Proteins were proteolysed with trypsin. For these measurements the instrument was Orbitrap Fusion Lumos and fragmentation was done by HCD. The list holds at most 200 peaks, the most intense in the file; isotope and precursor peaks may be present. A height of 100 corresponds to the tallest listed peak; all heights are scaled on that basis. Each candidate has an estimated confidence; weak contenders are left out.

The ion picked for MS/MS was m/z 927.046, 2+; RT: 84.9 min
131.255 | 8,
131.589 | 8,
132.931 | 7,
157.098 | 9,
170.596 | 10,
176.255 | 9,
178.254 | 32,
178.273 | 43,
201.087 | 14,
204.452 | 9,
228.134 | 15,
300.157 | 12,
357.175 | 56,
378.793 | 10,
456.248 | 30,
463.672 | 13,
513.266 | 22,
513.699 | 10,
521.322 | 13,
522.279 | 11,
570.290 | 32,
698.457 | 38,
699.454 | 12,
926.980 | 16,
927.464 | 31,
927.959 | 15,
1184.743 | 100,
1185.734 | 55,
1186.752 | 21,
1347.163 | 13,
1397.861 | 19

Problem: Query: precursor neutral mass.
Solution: In daltons, 1852.077, from (m/z − 1.00728) × 2.

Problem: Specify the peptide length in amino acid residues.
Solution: Residue count: 17.

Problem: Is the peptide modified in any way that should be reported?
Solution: Yes - carbamylation on the N-terminus.

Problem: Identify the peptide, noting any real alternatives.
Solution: [+43.0058]-IAEVGGVPYLLPLVNKK (0.90)

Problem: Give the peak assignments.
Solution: y6 (698.457); y10 (1184.743); y13 (1397.861); b1 (157.098); b2 (228.134); b3 (357.175); b4 (456.248); b5 (513.266); b6 (570.290); internal AE (201.087); internal AEV (300.157)